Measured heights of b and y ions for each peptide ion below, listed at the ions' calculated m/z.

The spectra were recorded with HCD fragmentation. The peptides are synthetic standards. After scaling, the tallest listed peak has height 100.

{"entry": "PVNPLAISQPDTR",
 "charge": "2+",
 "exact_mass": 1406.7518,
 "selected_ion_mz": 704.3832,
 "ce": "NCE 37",
 "msms": [[175.119, 8, "y1"], [197.128, 54, "b2"], [276.167, 94, "y2"], [311.171, 50, "b3"], [391.194, 4, "y3"], [408.224, 9, "b4"], [488.246, 18, "y4"], [521.308, 3, "b5"], [549.301, 2, "y10(2+)"], [592.345, 7, "b6"], [616.305, 7, "y5"], [703.337, 40, "y6"], [816.421, 40, "y7"], [887.458, 61, "y8"], [1000.542, 19, "y9"], [1097.595, 100, "y10"], [1211.638, 33, "y11"], [1310.706, 6, "y12"]]}

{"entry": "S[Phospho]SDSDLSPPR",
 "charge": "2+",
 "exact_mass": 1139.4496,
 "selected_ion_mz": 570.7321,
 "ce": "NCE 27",
 "msms": [[175.119, 7, "y1"], [255.038, 5, "b2"], [272.172, 8, "y2"], [369.224, 100, "y3"], [456.257, 84, "y4"], [569.341, 31, "y5"], [572.124, 2, "b5"], [684.367, 24, "y6"], [771.400, 20, "y7"], [886.427, 8, "y8"]]}

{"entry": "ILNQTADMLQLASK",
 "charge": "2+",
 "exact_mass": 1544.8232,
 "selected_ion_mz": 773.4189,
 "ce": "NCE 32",
 "msms": [[147.113, 43, "y1"], [227.175, 66, "b2"], [234.145, 57, "y2"], [305.182, 53, "y3"], [341.218, 25, "b3"], [418.266, 46, "y4"], [546.325, 37, "y5"], [659.409, 29, "y6"], [756.389, 7, "b7"], [790.449, 35, "y7"], [887.429, 11, "b8"], [905.476, 45, "y8"], [976.513, 71, "y9"], [1077.561, 100, "y10"], [1205.620, 25, "y11"], [1319.662, 35, "y12"], [1432.746, 8, "y13"]]}

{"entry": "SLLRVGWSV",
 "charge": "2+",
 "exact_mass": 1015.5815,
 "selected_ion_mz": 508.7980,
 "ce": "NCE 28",
 "msms": [[118.086, 28, "y1"], [201.123, 33, "b2"], [205.118, 62, "y2"], [314.207, 2, "b3"], [391.198, 4, "y3"], [406.742, 4, "b7(2+)"], [450.259, 10, "b8(2+)"], [465.282, 2, "y8(2+)"], [470.309, 19, "b4"], [547.287, 3, "y5"], [569.377, 11, "b5"], [626.398, 17, "b6"], [703.389, 23, "y6"], [812.478, 71, "b7"], [816.473, 100, "y7"], [899.510, 40, "b8"], [929.557, 2, "y8"]]}

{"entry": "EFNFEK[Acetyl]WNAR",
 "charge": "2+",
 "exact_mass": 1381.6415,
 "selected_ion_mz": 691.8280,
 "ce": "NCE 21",
 "msms": [[175.119, 15, "y1"], [246.156, 22, "y2"], [277.118, 23, "b2"], [360.199, 57, "y3"], [391.161, 27, "b3"], [423.217, 2, "y6(2+)"], [496.751, 19, "y7(2+)"], [538.230, 13, "b4"], [546.278, 100, "y4"], [553.773, 61, "y8(2+)"], [627.307, 9, "y9(2+)"], [667.272, 11, "b5"], [716.384, 88, "y5"], [837.378, 16, "b6"], [845.426, 97, "y6"], [992.495, 49, "y7"], [1023.457, 7, "b7"], [1106.538, 41, "y8"], [1137.500, 4, "b8"], [1208.537, 4, "b9"]]}

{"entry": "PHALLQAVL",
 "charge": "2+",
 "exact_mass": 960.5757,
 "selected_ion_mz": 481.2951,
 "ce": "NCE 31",
 "msms": [[132.102, 31, "y1"], [231.170, 14, "y2"], [235.119, 17, "b2"], [306.156, 13, "b3"], [330.695, 50, "b6(2+)"], [366.214, 13, "b7(2+)"], [419.240, 22, "b4"], [532.324, 28, "b5"], [660.383, 50, "b6"], [731.420, 100, "b7"], [830.488, 11, "b8"]]}

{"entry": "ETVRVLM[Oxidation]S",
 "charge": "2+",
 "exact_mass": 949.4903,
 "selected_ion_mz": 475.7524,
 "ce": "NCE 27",
 "msms": [[106.050, 33, "y1"], [231.098, 56, "b2"], [253.085, 100, "y2"], [349.713, 7, "b6(2+)"], [366.169, 13, "y3"], [411.231, 27, "y7(2+)"], [423.231, 9, "b7(2+)"], [465.238, 4, "y4"], [486.267, 16, "b4"], [585.336, 27, "b5"], [621.339, 31, "y5"], [698.420, 93, "b6"], [720.407, 53, "y6"], [821.455, 16, "y7"], [845.455, 18, "b7"]]}

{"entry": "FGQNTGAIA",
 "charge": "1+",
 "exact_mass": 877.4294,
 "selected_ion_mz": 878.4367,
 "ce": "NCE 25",
 "msms": [[447.199, 10, "b4"], [546.288, 12, "y6"], [548.246, 15, "b5"], [605.268, 11, "b6"], [674.347, 7, "y7"], [676.305, 44, "b7"], [789.389, 100, "b8"]]}

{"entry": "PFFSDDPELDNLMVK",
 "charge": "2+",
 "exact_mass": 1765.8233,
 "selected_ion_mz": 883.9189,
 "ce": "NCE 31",
 "msms": [[147.113, 20, "y1"], [245.128, 100, "b2"], [246.181, 18, "y2"], [377.222, 12, "y3"], [392.197, 23, "b3"], [479.229, 8, "b4"], [490.306, 8, "y4"], [529.781, 7, "y9(2+)"], [587.295, 2, "y10(2+)"], [594.256, 16, "b5"], [604.349, 25, "y5"], [709.283, 33, "b6"], [719.376, 12, "y6"], [761.858, 2, "y13(2+)"], [832.460, 10, "y7"], [935.378, 6, "b8"], [961.502, 5, "y8"], [1048.462, 2, "b9"], [1058.555, 85, "y9"], [1163.489, 5, "b10"], [1173.582, 14, "y10"], [1277.532, 6, "b11"], [1288.609, 11, "y11"], [1375.641, 25, "y12"], [1390.616, 5, "b12"], [1522.709, 21, "y13"], [1669.778, 2, "y14"]]}

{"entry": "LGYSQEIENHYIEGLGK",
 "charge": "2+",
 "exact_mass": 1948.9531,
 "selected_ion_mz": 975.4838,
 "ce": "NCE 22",
 "msms": [[147.113, 9, "y1"], [204.134, 95, "y2"], [317.218, 12, "y3"], [334.176, 7, "b3"], [374.240, 100, "y4"], [421.208, 8, "b4"], [503.282, 85, "y5"], [549.267, 12, "b5"], [616.366, 40, "y6"], [678.309, 37, "b6"], [701.354, 6, "y12(2+)"], [724.346, 6, "b12(2+)"], [765.383, 27, "y13(2+)"], [779.430, 45, "y7"], [788.868, 6, "b13(2+)"], [791.393, 34, "b7"], [808.899, 90, "y14(2+)"], [817.378, 28, "b14(2+)"], [873.920, 26, "b15(2+)"], [890.431, 61, "y15(2+)"], [902.431, 29, "b16(2+)"], [916.489, 39, "y8"], [918.942, 33, "y16(2+)"], [920.436, 27, "b8"], [1030.532, 53, "y9"], [1034.479, 18, "b9"], [1159.574, 72, "y10"], [1171.538, 32, "b10"], [1272.658, 55, "y11"], [1334.601, 26, "b11"], [1401.701, 39, "y12"], [1447.685, 39, "b12"], [1529.759, 6, "y13"], [1576.728, 53, "b13"], [1616.792, 7, "y14"], [1633.749, 9, "b14"], [1746.833, 46, "b15"]]}

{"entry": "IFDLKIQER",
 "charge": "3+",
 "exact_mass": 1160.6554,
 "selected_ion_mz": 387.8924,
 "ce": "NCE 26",
 "msms": [[175.119, 4, "y1"], [261.160, 3, "b2"], [304.162, 2, "y2"], [337.203, 12, "y5(2+)"], [376.187, 3, "b3"], [393.745, 34, "y6(2+)"], [432.220, 11, "y3"], [451.259, 49, "y7(2+)"], [524.793, 100, "y8(2+)"], [545.304, 29, "y4"], [617.366, 2, "b5"], [673.399, 15, "y5"], [786.483, 5, "y6"], [901.510, 1, "y7"]]}